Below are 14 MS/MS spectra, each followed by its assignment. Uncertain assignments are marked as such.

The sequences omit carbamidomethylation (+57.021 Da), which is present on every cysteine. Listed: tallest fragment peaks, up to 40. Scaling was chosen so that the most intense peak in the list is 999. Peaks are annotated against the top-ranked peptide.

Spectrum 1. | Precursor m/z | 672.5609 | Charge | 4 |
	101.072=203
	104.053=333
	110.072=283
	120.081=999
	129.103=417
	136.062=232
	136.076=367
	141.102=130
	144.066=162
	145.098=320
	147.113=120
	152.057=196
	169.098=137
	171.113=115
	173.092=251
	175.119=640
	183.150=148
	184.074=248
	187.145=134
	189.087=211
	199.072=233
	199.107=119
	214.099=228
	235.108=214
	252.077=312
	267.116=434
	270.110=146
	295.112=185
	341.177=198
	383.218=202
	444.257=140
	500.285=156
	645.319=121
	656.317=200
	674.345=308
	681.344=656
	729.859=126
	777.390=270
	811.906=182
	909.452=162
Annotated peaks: 104.053 immonium M; 110.072 immonium H; 175.119 y1; 189.087 a2; 199.072 b2-18; 270.110 b3-18; 383.218 y3; 656.317 y6; 674.345 b7; 777.390 y15-98^2; 909.452 y9
Interpretation: DTATATLASMAPPMHIS[Phospho]PGVSADAHR with an M+2 precursor (toss-up, 55%)
Neutral mass: 2686.214 Da (M+2 peak)

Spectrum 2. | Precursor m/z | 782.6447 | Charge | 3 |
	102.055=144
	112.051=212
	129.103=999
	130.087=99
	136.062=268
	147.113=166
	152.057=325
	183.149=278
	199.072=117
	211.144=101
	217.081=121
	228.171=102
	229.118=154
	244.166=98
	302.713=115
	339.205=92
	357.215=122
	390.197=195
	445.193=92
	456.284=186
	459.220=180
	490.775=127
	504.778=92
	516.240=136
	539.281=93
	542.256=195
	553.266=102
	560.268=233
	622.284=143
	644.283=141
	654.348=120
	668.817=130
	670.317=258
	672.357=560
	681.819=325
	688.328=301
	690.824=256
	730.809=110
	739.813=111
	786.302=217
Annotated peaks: 102.055 immonium E; 129.103 y1-18; 130.087 y1-17; 147.113 y1; 211.144 b2-17; 228.171 b2; 339.205 b3-18; 357.215 b3; 390.197 y4; 445.193 int EVSE; 456.284 b4; 459.220 y5-98; 504.778 b10-98^2; 516.240 b9-18^2; 560.268 y6-98; 654.348 b6-18; 672.357 b6; 688.328 y8-98; 786.302 y8
Interpretation: KVEVSEPLS[Phospho]GS[Phospho]ESAGATS[Phospho]GGEK (toss-up, 40%); alternatively KVEVSEPLS[Phospho]GSES[Phospho]AGATS[Phospho]GGEK (long shot, 30%); alternatively KVEVSEPLSGS[Phospho]ES[Phospho]AGATS[Phospho]GGEK (long shot, 15%)
The peaks do not settle the modification site.
Neutral mass: 2344.912 Da

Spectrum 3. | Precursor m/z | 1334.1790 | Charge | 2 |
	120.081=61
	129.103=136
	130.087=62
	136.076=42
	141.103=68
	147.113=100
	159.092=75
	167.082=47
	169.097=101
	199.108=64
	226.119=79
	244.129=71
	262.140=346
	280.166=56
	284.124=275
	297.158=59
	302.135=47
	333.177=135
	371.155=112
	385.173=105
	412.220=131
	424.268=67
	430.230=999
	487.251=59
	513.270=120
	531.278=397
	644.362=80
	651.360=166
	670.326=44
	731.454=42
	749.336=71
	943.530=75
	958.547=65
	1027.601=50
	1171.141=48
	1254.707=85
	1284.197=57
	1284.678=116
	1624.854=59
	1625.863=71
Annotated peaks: 129.103 y1-18; 130.087 y1-17; 141.103 int PA-28; 147.113 y1; 159.092 immonium W; 169.097 int PA; 199.108 int PT; 226.119 int QP; 244.129 y2-18; 262.140 y2; 284.124 int PAD; 297.158 int PAQ; 333.177 y3; 371.155 int PTGD; 385.173 int TPAD; 412.220 y4-18; 424.268 int PLGR; 430.230 y4; 513.270 y5-18; 531.278 y5; 644.362 y6; 651.360 b7-98; 749.336 b7; 943.530 y8; 958.547 b10-98; 1254.707 b13-98; 1284.197 p-98^2; 1624.854 b17-98; 1625.863 b17-98 M+1
Interpretation: TGS[Phospho]PLGRPPLPAQPTGDWLITPADK with an M+2 precursor (toss-up, 60%); alternatively T[Phospho]GSPLGRPPLPAQPTGDWLITPADK with an M+2 precursor (long shot, 30%)
The peaks do not settle the modification site.
Neutral mass: 2666.343 Da (M+2 peak)

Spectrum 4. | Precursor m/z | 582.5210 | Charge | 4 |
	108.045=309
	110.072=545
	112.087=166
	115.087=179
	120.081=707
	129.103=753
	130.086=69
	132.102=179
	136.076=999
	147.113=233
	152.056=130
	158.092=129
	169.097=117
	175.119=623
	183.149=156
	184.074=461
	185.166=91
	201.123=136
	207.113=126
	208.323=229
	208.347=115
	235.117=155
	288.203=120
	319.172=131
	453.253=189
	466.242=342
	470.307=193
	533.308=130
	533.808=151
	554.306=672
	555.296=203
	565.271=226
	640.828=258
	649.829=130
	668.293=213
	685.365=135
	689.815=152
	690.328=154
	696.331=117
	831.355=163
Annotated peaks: 112.087 immonium R-17; 120.081 immonium F; 136.076 immonium Y; 158.092 y1-17; 175.119 y1; 207.113 b4-17^2; 319.172 y3; 466.242 y4; 565.271 b10-17^2; 649.829 b12-98^2; 668.293 y6; 689.815 b12-18^2; 831.355 y7
Interpretation: RSSVPRPQS[Phospho]AYSVYSDFGSR with an M+1 precursor (long shot, 30%); alternatively RSS[Phospho]VPRPQSAYSVYSDFGSR with an M+1 precursor (long shot, 25%); alternatively RS[Phospho]SVPRPQSAYSVYSDFGSR with an M+1 precursor (long shot, 20%); alternatively RSSVPRPQSAYS[Phospho]VYSDFGSR with an M+1 precursor (long shot, 10%)
The peaks do not settle the modification site.
Neutral mass: 2326.055 Da (M+1 peak)

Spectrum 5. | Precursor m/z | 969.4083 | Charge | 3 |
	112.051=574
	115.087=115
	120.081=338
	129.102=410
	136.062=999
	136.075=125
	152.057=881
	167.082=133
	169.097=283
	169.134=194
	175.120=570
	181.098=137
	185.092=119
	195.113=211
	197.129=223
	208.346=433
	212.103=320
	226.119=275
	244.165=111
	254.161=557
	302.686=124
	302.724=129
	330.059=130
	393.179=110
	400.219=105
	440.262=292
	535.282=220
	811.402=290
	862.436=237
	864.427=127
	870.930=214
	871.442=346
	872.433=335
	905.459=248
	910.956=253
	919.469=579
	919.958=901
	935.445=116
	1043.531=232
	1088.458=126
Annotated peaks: 175.120 y1; 254.161 b2; 535.282 y5; 811.402 y16-98^2; 862.436 y8; 919.469 y9; 1088.458 b11-98
Interpretation: RPSGGSMM[Oxidation]GQT[Phospho]PPES[Phospho]PNVGPVMGTTTR with an M+1 precursor (long shot, 30%); alternatively RPSGGSM[Oxidation]MGQT[Phospho]PPES[Phospho]PNVGPVMGTTTR with an M+1 precursor (long shot, 20%)
The peaks do not settle the modification site.
Neutral mass: 2905.203 Da (M+1 peak)

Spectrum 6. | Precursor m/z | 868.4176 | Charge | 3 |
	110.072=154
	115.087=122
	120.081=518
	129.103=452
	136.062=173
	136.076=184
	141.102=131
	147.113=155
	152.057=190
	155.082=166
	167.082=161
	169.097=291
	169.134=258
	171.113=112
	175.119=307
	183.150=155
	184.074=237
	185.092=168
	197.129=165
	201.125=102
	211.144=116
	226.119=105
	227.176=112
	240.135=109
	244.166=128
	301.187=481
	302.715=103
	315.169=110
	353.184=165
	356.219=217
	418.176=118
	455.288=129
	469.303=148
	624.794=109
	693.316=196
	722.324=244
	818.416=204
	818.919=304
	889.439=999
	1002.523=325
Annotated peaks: 110.072 immonium H; 175.119 y1; 240.135 int AAP; 315.169 int ISN; 353.184 int APSP; 693.316 y6; 722.324 b9-98; 889.439 y8; 1002.523 y9
Interpretation: GS[Phospho]HATSGAAPSPAISNILPVTSESNR with an M+2 precursor (long shot, 25%); alternatively GSHAT[Phospho]SGAAPSPAISNILPVTSESNR with an M+2 precursor (long shot, 10%); alternatively GSHATS[Phospho]GAAPSPAISNILPVTSESNR with an M+2 precursor (long shot, 10%); alternatively GSHATSGAAPS[Phospho]PAISNILPVTSESNR with an M+2 precursor (long shot, 10%)
The peaks do not settle the modification site.
Neutral mass: 2602.231 Da (M+2 peak)

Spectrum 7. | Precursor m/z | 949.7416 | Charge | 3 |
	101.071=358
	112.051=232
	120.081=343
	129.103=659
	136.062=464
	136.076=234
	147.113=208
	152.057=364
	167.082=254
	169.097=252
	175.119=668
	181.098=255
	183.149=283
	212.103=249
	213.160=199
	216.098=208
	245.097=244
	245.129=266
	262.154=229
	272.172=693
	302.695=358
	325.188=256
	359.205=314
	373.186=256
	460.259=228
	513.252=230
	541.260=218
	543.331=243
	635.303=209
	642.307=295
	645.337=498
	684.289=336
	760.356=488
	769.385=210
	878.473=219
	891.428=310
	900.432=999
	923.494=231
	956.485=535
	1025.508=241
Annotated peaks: 101.071 immonium Q; 120.081 immonium F; 175.119 y1; 272.172 y2; 325.188 int PLN; 359.205 y3; 373.186 int PFQ; 460.259 y4; 513.252 y10-98^2; 541.260 int PLNTD; 645.337 y6; 760.356 y7; 900.432 y17-98^2; 956.485 y9; 1025.508 y10-98
Interpretation: M[Oxidation]SPLNTDSSPFQSSPMS[Phospho]PVDNATSPR with an M+1 precursor (very likely, 85%)
Modified residues: oxidation on M1 and phosphorylation on S17 | Molecular formula: C114H181N32O47PS2 | Calculated mass: 2845.1936 Da | Neutral mass: 2846.203 Da (M+1 peak) | Order taken from the database: M1-S17, P18-V19, N21-A22

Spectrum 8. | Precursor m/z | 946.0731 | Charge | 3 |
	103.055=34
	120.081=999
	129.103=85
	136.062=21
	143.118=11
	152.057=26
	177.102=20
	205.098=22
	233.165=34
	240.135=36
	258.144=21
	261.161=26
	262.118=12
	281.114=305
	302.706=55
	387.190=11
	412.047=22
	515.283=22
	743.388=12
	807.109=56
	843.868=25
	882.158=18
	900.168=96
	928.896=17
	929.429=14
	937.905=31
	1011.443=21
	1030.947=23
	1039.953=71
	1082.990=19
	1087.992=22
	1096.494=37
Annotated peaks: 120.081 immonium F; 143.118 a2; 240.135 b3-18; 258.144 b3; 387.190 b4; 515.283 b5
Interpretation: VASEKLEFVLCMGDDFT[Phospho]DEDMFR with an M+2 precursor (long shot, 25%)
Neutral mass: 2835.197 Da (M+2 peak)

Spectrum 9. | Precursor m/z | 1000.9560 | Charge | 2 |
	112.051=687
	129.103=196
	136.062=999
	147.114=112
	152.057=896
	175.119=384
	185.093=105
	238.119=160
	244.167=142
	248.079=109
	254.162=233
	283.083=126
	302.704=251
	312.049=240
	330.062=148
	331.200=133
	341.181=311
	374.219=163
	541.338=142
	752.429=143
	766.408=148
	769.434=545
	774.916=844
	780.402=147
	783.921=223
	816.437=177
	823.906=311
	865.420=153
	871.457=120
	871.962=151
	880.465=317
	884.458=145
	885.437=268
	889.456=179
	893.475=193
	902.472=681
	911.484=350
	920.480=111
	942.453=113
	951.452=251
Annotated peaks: 175.119 y1; 374.219 y4; 769.434 y8; 774.916 y16-98^2; 823.906 y16^2; 865.420 y17-98^2; 951.452 p-98^2
Interpretation: ATT[Phospho]PGLTGRES[Phospho]PQAVAGAR with an M+1 precursor (likely, 70%)
Neutral mass: 1999.897 Da (M+1 peak)

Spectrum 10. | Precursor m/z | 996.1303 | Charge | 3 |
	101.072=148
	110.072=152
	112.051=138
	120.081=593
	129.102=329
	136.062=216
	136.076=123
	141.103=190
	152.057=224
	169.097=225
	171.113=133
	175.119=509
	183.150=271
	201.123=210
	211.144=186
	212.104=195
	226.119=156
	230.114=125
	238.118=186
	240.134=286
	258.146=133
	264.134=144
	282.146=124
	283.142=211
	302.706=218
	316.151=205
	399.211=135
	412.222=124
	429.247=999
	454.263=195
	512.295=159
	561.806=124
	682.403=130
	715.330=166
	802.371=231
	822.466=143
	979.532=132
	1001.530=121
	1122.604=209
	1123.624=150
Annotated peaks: 120.081 immonium F; 129.102 y1-18; 171.113 b2; 240.134 int VTG-18; 258.146 int VTG; 283.142 int PAN; 316.151 int SDL; 412.222 y4-17; 429.247 y4; 1001.530 y10
Interpretation: GIPRPTS[Phospho]GNEGFFDSNEVVTGSDLPANK with an M+1 precursor (long shot, 20%); alternatively GIPRPTSGNEGFFDS[Phospho]NEVVTGSDLPANK with an M+1 precursor (long shot, 20%); alternatively GIPRPT[Phospho]SGNEGFFDSNEVVTGSDLPANK with an M+1 precursor (long shot, 15%)
The peaks do not settle the modification site.
Neutral mass: 2985.369 Da (M+1 peak)

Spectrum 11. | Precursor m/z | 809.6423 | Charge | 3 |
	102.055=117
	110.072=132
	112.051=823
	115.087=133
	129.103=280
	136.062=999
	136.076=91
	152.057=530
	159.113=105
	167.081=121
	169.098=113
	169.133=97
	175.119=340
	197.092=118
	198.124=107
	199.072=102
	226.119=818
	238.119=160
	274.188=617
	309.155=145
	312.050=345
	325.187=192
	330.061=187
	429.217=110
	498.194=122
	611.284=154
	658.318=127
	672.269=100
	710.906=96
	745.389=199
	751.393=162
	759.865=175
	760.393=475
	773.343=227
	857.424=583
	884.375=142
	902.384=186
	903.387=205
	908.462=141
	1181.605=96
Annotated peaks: 102.055 immonium E; 110.072 immonium H; 136.076 immonium Y; 175.119 y1; 199.072 b2-18; 274.188 y2; 498.194 b5; 611.284 b6; 658.318 y6-98; 773.343 y7-98; 902.384 y8-98; 903.387 b8
Interpretation: DTSHGIYEQS[Phospho]EVEDS[Phospho]AEDVR with an M+1 precursor (very likely, 90%)
Modified residues: phosphorylation on S10 and phosphorylation on S15 | Molecular formula: C92H142N26O47P2 | Calculated mass: 2424.8996 Da | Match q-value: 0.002 | Neutral mass: 2425.905 Da (M+1 peak) | Order taken from the database: D1-G5, Y7-E8, Q9-D18

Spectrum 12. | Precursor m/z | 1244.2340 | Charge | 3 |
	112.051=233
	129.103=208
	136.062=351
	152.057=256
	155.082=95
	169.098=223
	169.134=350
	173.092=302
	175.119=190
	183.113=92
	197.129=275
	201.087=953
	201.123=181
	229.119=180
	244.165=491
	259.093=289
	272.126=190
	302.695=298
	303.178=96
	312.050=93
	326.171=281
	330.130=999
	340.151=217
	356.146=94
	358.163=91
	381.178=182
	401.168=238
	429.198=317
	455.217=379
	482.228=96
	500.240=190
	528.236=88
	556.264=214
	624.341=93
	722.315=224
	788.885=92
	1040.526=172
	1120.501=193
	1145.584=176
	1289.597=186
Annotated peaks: 129.103 y1-18; 169.098 int AP; 169.134 int PV-28; 173.092 a2; 197.129 int PV; 201.087 b2; 201.123 int EV-28; 229.119 int EV; 244.165 y2; 259.093 int EE; 326.171 int PVE; 330.130 b3; 340.151 int EEV-18; 356.146 int EEP; 358.163 int EEV; 429.198 b4; 455.217 int PVEE; 482.228 b5-18; 500.240 b5; 556.264 int PVEET; 624.341 y6-98; 722.315 y6; 1120.501 y10; 1289.597 y24^2
Interpretation: AEEVAPVEETPATEEPAAKEEATETPAETPAET[Phospho]PK with an M+1 precursor (toss-up, 55%)
Neutral mass: 3729.680 Da (M+1 peak)

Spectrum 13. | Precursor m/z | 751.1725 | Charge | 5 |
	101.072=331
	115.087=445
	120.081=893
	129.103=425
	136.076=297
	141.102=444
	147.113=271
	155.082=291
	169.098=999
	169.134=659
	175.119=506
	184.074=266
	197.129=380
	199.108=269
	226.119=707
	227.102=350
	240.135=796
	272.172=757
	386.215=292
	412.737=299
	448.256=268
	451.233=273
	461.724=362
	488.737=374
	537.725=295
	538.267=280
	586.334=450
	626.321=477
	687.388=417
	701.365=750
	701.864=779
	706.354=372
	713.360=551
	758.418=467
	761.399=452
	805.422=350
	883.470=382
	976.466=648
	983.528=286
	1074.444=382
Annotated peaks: 101.072 immonium Q; 120.081 immonium F; 175.119 y1; 586.334 y6; 687.388 y7; 758.418 y8; 761.399 y16-98^2; 983.528 y10
Interpretation: FDGFTPTPAPVPVPGPAQSPAVPAAMVS[Phospho]PQATGSGPIR with an M+2 precursor (toss-up, 45%); alternatively FDGFT[Phospho]PTPAPVPVPGPAQSPAVPAAMVSPQATGSGPIR with an M+2 precursor (long shot, 5%); alternatively FDGFTPT[Phospho]PAPVPVPGPAQSPAVPAAMVSPQATGSGPIR with an M+2 precursor (long shot, 5%)
The peaks do not settle the modification site.
Neutral mass: 3750.826 Da (M+2 peak)

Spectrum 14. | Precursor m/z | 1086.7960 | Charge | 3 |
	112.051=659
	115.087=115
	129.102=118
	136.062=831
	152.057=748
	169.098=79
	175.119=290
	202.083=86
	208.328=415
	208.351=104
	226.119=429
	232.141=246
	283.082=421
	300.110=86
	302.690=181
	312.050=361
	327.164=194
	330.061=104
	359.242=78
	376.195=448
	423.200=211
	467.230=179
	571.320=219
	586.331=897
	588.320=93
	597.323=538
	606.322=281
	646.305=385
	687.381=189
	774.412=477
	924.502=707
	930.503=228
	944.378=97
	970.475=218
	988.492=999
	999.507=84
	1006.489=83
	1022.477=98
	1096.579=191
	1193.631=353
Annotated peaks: 175.119 y1; 202.083 b2; 232.141 y2; 376.195 y4; 586.331 y6; 597.323 y13-98^2; 646.305 y13^2; 687.381 y7; 774.412 y8; 930.503 y10; 944.378 b11-98; 1096.579 y12-98; 1193.631 y13-98
Interpretation: SNT[Phospho]N[Deamidated]GSSNGAAPANGTPQTSAPPS[Phospho]GVSTPIGSGR with an M+1 precursor (long shot, 35%); alternatively SNT[Phospho]NGSSN[Deamidated]GAAPANGTPQTSAPPS[Phospho]GVSTPIGSGR with an M+1 precursor (long shot, 35%); alternatively SNT[Phospho]NGSSNGAAPAN[Deamidated]GTPQTSAPPS[Phospho]GVSTPIGSGR with an M+1 precursor (long shot, 10%)
Neutral mass: 3257.366 Da (M+1 peak)

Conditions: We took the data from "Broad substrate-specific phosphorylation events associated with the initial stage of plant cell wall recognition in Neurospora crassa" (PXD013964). Species: Neurospora crassa. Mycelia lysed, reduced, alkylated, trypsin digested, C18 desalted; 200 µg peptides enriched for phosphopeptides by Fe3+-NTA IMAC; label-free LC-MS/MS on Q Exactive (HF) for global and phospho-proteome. The protease used was trypsin.